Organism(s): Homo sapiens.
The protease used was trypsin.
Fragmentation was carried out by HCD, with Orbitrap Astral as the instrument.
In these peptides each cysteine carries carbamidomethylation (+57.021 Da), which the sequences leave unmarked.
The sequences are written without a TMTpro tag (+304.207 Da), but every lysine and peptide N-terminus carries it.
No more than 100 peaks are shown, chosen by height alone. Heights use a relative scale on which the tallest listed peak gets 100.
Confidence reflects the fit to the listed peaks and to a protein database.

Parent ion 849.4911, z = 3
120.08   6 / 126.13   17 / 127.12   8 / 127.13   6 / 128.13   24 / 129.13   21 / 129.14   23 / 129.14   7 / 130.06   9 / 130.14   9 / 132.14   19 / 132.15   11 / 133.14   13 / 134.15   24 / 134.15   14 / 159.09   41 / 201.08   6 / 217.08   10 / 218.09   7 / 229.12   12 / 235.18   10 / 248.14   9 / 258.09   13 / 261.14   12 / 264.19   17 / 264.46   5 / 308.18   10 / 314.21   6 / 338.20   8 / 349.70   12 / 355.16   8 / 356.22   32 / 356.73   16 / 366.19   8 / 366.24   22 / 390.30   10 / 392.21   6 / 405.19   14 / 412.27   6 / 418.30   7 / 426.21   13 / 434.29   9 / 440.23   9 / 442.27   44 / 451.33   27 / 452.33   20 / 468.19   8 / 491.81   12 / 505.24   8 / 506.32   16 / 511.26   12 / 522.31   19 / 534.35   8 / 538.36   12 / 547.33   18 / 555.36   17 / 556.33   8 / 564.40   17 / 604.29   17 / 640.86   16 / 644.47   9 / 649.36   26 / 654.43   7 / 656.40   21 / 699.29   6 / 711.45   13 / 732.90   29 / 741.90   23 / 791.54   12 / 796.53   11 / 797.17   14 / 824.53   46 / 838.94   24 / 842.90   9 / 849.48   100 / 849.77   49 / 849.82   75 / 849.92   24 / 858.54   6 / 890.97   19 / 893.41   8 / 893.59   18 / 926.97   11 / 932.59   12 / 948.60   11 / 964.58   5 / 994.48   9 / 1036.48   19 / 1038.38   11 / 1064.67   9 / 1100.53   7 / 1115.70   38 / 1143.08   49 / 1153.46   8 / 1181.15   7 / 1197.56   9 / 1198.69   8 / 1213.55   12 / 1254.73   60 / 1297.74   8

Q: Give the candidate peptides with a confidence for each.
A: HLVGLWTADNATATNLLK
Probability correct: 0.99

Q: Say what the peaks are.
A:
- 824.53: b5
- 442.27: b1
- 159.09: W immonium
- 356.22: b4 2+
- 732.90: b11-H2O 2+
- 451.33: y1
- 649.36: b9 2+
- 128.13: reporter ion
- 134.15: reporter ion
- 741.90: b11 2+
- 129.14: reporter ion
- 129.13: reporter ion
- 132.14: reporter ion
- 547.33: b7-H2O 2+
- 126.13: reporter ion
- 564.40: y2
- 555.36: b2
- 134.15: reporter ion
- 711.45: b4
- 133.14: reporter ion
- 791.54: y4
- 132.15: reporter ion
- 796.53: a5
- 926.97: b15-NH3 2+
- 1064.67: y7
- 130.14: reporter ion
- 434.29: y1-NH3
- 127.12: reporter ion
- 1297.74: b9
- 556.33: b7 2+
- 129.14: reporter ion
- 654.43: b3
- 127.13: reporter ion

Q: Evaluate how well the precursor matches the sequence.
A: Expected m/z 849.4911; deviation 0.0 ppm.

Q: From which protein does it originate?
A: DnaJ homolog subfamily C member 13 (DNAJC13, O75165), residues 636 to 653.